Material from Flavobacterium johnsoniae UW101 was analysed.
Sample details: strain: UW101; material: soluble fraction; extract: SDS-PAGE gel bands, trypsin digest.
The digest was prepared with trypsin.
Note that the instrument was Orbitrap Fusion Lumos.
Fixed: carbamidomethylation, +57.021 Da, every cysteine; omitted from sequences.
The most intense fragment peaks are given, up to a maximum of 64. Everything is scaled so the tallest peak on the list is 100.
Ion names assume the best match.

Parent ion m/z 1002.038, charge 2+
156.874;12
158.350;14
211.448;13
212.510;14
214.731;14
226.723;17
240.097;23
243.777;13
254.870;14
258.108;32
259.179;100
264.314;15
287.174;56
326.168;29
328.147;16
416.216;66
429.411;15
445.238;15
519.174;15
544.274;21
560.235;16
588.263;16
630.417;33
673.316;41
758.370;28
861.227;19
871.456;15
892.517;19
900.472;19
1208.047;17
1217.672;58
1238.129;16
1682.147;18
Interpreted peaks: 240.097 internal-EQ-H2O | 258.108 internal-EQ | 259.179 a2 | 287.174 b2 | 326.168 internal-PEV | 416.216 b3 | 544.274 b4 | 588.263 internal-PEVFD | 630.417 y6 | 673.316 b5 | 892.517 y8 | 1217.672 y11
Candidates, best first:
* (+26.02)-LFEQEIPEVFDGLITVK, 0.40
* other, 0.60